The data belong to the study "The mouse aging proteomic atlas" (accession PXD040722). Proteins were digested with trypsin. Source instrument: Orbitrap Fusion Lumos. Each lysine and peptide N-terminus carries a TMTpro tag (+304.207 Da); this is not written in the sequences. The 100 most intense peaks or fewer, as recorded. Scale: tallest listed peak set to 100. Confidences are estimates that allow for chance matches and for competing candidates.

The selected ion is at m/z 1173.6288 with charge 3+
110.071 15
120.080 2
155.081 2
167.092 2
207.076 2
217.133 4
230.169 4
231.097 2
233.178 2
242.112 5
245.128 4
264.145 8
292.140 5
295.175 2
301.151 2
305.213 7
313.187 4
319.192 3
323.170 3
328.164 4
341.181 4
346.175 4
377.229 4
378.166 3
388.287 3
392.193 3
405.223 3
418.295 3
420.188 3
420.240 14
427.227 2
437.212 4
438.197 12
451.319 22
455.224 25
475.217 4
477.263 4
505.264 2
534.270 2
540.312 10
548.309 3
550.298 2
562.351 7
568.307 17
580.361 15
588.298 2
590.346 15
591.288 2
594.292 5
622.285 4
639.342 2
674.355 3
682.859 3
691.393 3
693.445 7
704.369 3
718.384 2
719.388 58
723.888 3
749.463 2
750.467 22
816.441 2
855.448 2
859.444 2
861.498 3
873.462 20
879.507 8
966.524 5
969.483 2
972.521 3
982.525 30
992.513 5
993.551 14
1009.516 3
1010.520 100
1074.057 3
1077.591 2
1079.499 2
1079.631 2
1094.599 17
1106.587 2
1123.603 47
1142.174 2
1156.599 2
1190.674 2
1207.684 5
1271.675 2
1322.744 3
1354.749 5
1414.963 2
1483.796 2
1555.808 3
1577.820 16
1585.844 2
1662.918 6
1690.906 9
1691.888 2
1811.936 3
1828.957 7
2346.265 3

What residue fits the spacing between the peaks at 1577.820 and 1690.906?
The interval measures 113.086 and matches leucine or isoleucine (L/I), residue mass 113.084.

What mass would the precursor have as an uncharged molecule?
First m/z − 1.00728, then × 3: 3517.865 Da.

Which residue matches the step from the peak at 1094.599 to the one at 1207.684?
Observed difference: 113.085. Matching residue: leucine or isoleucine (L/I). Residue mass: 113.084.

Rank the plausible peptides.
- DGIEPGHIPGSVNIPFTEFLTNEGLEK 99%

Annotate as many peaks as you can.
110.07 -> H immonium, 120.08 -> F immonium, 155.08 -> int(PG), 217.13 -> int(PF-CO), 231.10 -> int(TE), 242.11 -> int(PGS), 245.13 -> int(PF), 292.14 -> int(PGH), 301.15 -> int(SVN), 305.21 -> tag ion, 328.16 -> int(PFT-H2O), 341.18 -> int(PGSV), 346.18 -> int(PFT), 378.17 -> int(FTE), 405.22 -> int(PGHI), 420.24 -> b1+, 451.32 -> y1+, 455.22 -> int(PGSVN), 475.22 -> int(PFTE), 477.26 -> b2+, 562.35 -> a3+, 568.31 -> int(PGSVNI), 580.36 -> y2+, 590.35 -> b3+, 622.29 -> int(PFTEF), 639.34 -> b10++, 682.86 -> b11++, 691.39 -> a4+, 693.45 -> y3+, 719.39 -> b4+, 750.47 -> y4+, 816.44 -> b5+, 855.45 -> b6-H2O+, 861.50 -> y5-H2O+, 873.46 -> b6+, 879.51 -> y5+, 982.53 -> a7+, 992.51 -> b7-H2O+, 993.55 -> y6+, 1010.52 -> b7+, 1074.06 -> b18-H2O++, 1094.60 -> y7+, 1123.60 -> b8+, 1156.60 -> b19++, 1207.68 -> y8+, 1354.75 -> y9+, 1483.80 -> y10+, 1577.82 -> b13+, 1662.92 -> a14+, 1690.91 -> b14+, 1811.94 -> y13-NH3+, 1828.96 -> y13+

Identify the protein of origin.
3-mercaptopyruvate sulfurtransferase (Mpst, Q99J99), residues 198 to 224.